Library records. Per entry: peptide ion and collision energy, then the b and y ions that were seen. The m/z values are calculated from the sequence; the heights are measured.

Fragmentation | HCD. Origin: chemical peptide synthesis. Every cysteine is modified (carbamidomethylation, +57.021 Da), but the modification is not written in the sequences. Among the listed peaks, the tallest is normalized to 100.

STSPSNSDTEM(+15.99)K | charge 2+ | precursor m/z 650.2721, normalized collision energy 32
mz:147.113, intensity:9, assignment:y1; mz:189.087, intensity:18, assignment:b2; mz:294.148, intensity:22, assignment:y2; mz:423.191, intensity:5, assignment:y3; mz:512.716, intensity:100, assignment:y9²⁺; mz:524.238, intensity:29, assignment:y4; mz:556.232, intensity:37, assignment:y10²⁺; mz:639.265, intensity:10, assignment:y5;
mz:726.297, intensity:20, assignment:y6; mz:840.340, intensity:25, assignment:y7; mz:927.372, intensity:52, assignment:y8; mz:1006.396, intensity:7, assignment:b10; mz:1024.425, intensity:59, assignment:y9; mz:1111.457, intensity:23, assignment:y10

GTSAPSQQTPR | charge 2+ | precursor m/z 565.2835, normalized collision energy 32
mz:159.076, intensity:9, assignment:b2; mz:175.119, intensity:2, assignment:y1; mz:246.108, intensity:3, assignment:b3; mz:272.172, intensity:7, assignment:y2; mz:315.172, intensity:1, assignment:y5²⁺; mz:317.146, intensity:5, assignment:b4; mz:373.219, intensity:5, assignment:y3; mz:407.214, intensity:66, assignment:y7²⁺;
mz:442.733, intensity:11, assignment:y8²⁺; mz:486.249, intensity:1, assignment:y9²⁺; mz:501.278, intensity:5, assignment:y4; mz:629.337, intensity:5, assignment:y5; mz:716.369, intensity:11, assignment:y6; mz:813.421, intensity:100, assignment:y7; mz:858.395, intensity:1, assignment:b9; mz:884.458, intensity:6, assignment:y8;
mz:971.490, intensity:9, assignment:y9

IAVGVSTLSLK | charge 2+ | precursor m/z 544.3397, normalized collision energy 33
mz:147.113, intensity:6, assignment:y1; mz:185.128, intensity:100, assignment:b2; mz:260.197, intensity:4, assignment:y2; mz:284.197, intensity:8, assignment:b3; mz:341.218, intensity:10, assignment:b4; mz:347.229, intensity:13, assignment:y3; mz:374.234, intensity:3, assignment:y7²⁺; mz:440.287, intensity:1, assignment:b5;
mz:452.279, intensity:7, assignment:y9²⁺; mz:460.313, intensity:4, assignment:y4; mz:487.798, intensity:1, assignment:y10²⁺; mz:561.361, intensity:8, assignment:y5; mz:628.366, intensity:1, assignment:b7; mz:648.393, intensity:47, assignment:y6; mz:747.461, intensity:17, assignment:y7; mz:804.483, intensity:100, assignment:y8;
mz:903.551, intensity:70, assignment:y9; mz:974.588, intensity:30, assignment:y10

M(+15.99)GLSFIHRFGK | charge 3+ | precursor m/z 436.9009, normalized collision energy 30
mz:147.113, intensity:14, assignment:y1; mz:204.134, intensity:4, assignment:y2; mz:205.064, intensity:8, assignment:b2; mz:254.156, intensity:8, assignment:y4²⁺; mz:318.148, intensity:6, assignment:b3; mz:322.685, intensity:18, assignment:y5²⁺; mz:351.203, intensity:8, assignment:y3; mz:379.227, intensity:18, assignment:y6²⁺;
mz:452.761, intensity:16, assignment:y7²⁺; mz:496.277, intensity:100, assignment:y8²⁺; mz:507.304, intensity:12, assignment:y4; mz:552.819, intensity:19, assignment:y9²⁺; mz:581.330, intensity:52, assignment:y10²⁺; mz:644.363, intensity:35, assignment:y5; mz:757.447, intensity:9, assignment:y6

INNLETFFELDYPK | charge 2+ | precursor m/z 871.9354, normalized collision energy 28
mz:147.113, intensity:3, assignment:y1; mz:228.134, intensity:76, assignment:b2; mz:244.166, intensity:42, assignment:y2; mz:342.177, intensity:100, assignment:b3; mz:407.229, intensity:30, assignment:y3; mz:455.261, intensity:22, assignment:b4; mz:522.256, intensity:19, assignment:y4; mz:529.763, intensity:1, assignment:y8²⁺;
mz:580.287, intensity:1, assignment:y9²⁺; mz:584.304, intensity:10, assignment:b5; mz:635.340, intensity:15, assignment:y5; mz:644.808, intensity:1, assignment:y10²⁺; mz:758.372, intensity:1, assignment:y12²⁺; mz:764.383, intensity:18, assignment:y6; mz:815.393, intensity:5, assignment:y13²⁺; mz:832.420, intensity:2, assignment:b7;
mz:911.451, intensity:35, assignment:y7; mz:979.488, intensity:1, assignment:b8; mz:1058.519, intensity:30, assignment:y8; mz:1108.531, intensity:1, assignment:b9; mz:1159.567, intensity:61, assignment:y9; mz:1221.615, intensity:1, assignment:b10; mz:1288.610, intensity:68, assignment:y10; mz:1336.642, intensity:1, assignment:b11;
mz:1401.694, intensity:19, assignment:y11; mz:1499.705, intensity:2, assignment:b12; mz:1515.737, intensity:20, assignment:y12; mz:1629.780, intensity:3, assignment:y13

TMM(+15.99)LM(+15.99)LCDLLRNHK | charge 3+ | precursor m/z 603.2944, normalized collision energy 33
mz:147.113, intensity:87, assignment:y1; mz:233.095, intensity:33, assignment:b2; mz:284.172, intensity:22, assignment:y2; mz:380.131, intensity:49, assignment:b3; mz:390.746, intensity:18, assignment:y6²⁺; mz:398.215, intensity:11, assignment:y3; mz:493.215, intensity:7, assignment:b4; mz:528.274, intensity:26, assignment:y8²⁺;
mz:554.316, intensity:21, assignment:y4; mz:584.816, intensity:48, assignment:y9²⁺; mz:658.334, intensity:73, assignment:y10²⁺; mz:667.400, intensity:24, assignment:y5; mz:714.876, intensity:100, assignment:y11²⁺; mz:762.856, intensity:5, assignment:b12²⁺; mz:788.394, intensity:56, assignment:y12²⁺; mz:853.914, intensity:9, assignment:y13²⁺;
mz:895.511, intensity:23, assignment:y7; mz:1055.542, intensity:30, assignment:y8; mz:1168.625, intensity:20, assignment:y9; mz:1315.661, intensity:5, assignment:y10

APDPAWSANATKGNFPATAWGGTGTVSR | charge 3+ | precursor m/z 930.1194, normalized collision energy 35
mz:169.097, intensity:61, assignment:b2; mz:175.119, intensity:33, assignment:y1; mz:262.151, intensity:7, assignment:y2; mz:284.124, intensity:66, assignment:b3; mz:361.219, intensity:6, assignment:y3; mz:381.177, intensity:27, assignment:b4; mz:452.214, intensity:18, assignment:b5; mz:519.289, intensity:14, assignment:y5;
mz:620.336, intensity:7, assignment:y6; mz:638.293, intensity:11, assignment:b6; mz:677.358, intensity:20, assignment:y7; mz:725.325, intensity:7, assignment:b7; mz:734.379, intensity:92, assignment:y8; mz:920.458, intensity:73, assignment:y9; mz:991.496, intensity:43, assignment:y10; mz:1092.543, intensity:36, assignment:y11;
mz:1163.580, intensity:24, assignment:y12; mz:1214.569, intensity:6, assignment:b25²⁺; mz:1260.633, intensity:100, assignment:y13; mz:1407.702, intensity:16, assignment:y14; mz:1521.745, intensity:5, assignment:y15; mz:1578.766, intensity:27, assignment:y16

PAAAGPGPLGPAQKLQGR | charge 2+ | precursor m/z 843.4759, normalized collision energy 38
mz:169.097, intensity:65, assignment:b2; mz:175.119, intensity:16, assignment:y1; mz:232.140, intensity:15, assignment:y2; mz:240.134, intensity:97, assignment:b3; mz:311.171, intensity:15, assignment:b4; mz:360.199, intensity:20, assignment:y3; mz:368.193, intensity:13, assignment:b5; mz:473.283, intensity:19, assignment:y4;
mz:477.778, intensity:15, assignment:y9²⁺; mz:522.267, intensity:6, assignment:b7; mz:534.320, intensity:4, assignment:y10²⁺; mz:582.846, intensity:29, assignment:y11²⁺; mz:601.378, intensity:16, assignment:y5; mz:611.357, intensity:17, assignment:y12²⁺; mz:619.320, intensity:2, assignment:b8; mz:659.883, intensity:32, assignment:y13²⁺;
mz:688.394, intensity:18, assignment:y14²⁺; mz:723.912, intensity:6, assignment:y15²⁺; mz:729.437, intensity:11, assignment:y6; mz:732.404, intensity:2, assignment:b9; mz:759.431, intensity:2, assignment:y16²⁺; mz:800.474, intensity:6, assignment:y7; mz:897.526, intensity:76, assignment:y8; mz:954.548, intensity:100, assignment:y9;
mz:1067.632, intensity:15, assignment:y10; mz:1164.685, intensity:58, assignment:y11; mz:1221.706, intensity:35, assignment:y12; mz:1318.759, intensity:58, assignment:y13; mz:1375.781, intensity:46, assignment:y14; mz:1446.818, intensity:12, assignment:y15; mz:1517.855, intensity:5, assignment:y16

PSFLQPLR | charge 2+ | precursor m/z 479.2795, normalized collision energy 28
mz:175.119, intensity:24, assignment:y1; mz:185.092, intensity:49, assignment:b2; mz:332.160, intensity:28, assignment:b3; mz:385.256, intensity:55, assignment:y3; mz:445.245, intensity:10, assignment:b4; mz:513.314, intensity:45, assignment:y4; mz:573.303, intensity:7, assignment:b5; mz:626.398, intensity:43, assignment:y5;
mz:773.467, intensity:78, assignment:y6; mz:860.499, intensity:100, assignment:y7